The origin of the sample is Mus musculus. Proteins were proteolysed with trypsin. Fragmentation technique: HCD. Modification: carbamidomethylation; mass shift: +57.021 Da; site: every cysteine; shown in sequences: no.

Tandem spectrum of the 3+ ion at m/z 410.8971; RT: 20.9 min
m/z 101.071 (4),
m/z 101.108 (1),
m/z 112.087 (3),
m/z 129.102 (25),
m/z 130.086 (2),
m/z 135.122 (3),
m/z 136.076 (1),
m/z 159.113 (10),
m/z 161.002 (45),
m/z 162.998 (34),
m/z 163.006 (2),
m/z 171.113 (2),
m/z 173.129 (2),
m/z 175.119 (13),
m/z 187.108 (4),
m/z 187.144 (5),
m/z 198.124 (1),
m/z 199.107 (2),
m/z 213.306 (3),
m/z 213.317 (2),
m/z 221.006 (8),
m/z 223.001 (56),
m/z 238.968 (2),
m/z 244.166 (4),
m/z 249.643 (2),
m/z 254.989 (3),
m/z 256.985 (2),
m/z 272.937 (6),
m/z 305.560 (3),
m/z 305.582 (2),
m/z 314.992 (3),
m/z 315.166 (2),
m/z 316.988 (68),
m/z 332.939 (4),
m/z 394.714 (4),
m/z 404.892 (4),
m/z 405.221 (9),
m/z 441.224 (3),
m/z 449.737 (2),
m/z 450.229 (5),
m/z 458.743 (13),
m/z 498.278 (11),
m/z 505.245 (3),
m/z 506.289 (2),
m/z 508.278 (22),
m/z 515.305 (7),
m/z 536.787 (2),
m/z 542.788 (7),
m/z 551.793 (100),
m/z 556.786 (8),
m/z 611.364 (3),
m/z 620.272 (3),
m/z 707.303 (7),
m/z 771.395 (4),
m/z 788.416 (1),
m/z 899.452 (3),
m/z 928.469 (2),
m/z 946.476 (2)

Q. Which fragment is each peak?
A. y(1) at 175.119, y(4) at 515.305, y(6) at 788.416, y(6)(2+) at 394.714, y(7)(2+) at 458.743, y(8)(2+) at 508.278, y(9)(2+) at 551.793, y(4)-NH3 at 498.278, y(4)-NH3(2+) at 249.643, y(5)-NH3 at 611.364, y(6)-NH3 at 771.395, y(7)-NH3 at 899.452, y(7)-H2O(2+) at 449.737, y(7)-NH3(2+) at 450.229, y(9)-H2O(2+) at 542.788, b(2)-H2O at 198.124, b(2)-NH3 at 199.107, a(1) at 101.108, precursor-H2O(3+) at 404.892, precursor-NH3(3+) at 405.221, internal SVQ at 315.166, imm Q at 101.071, imm R-NH3 at 112.087

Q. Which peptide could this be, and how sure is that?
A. {"KSVQCLPSRR": "99%"}

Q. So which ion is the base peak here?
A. Identity of m/z 551.793: y(9)(2+) - the last 9 residues (SVQCLPSRR), charge 2+.

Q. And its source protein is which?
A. Sushi repeat-containing protein SRPX2 (Srpx2, Q8R054), residues 104 to 113.

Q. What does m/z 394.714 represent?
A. What appears at m/z 394.714 is y(6)(2+), namely the last 6 residues (CLPSRR), charge 2+.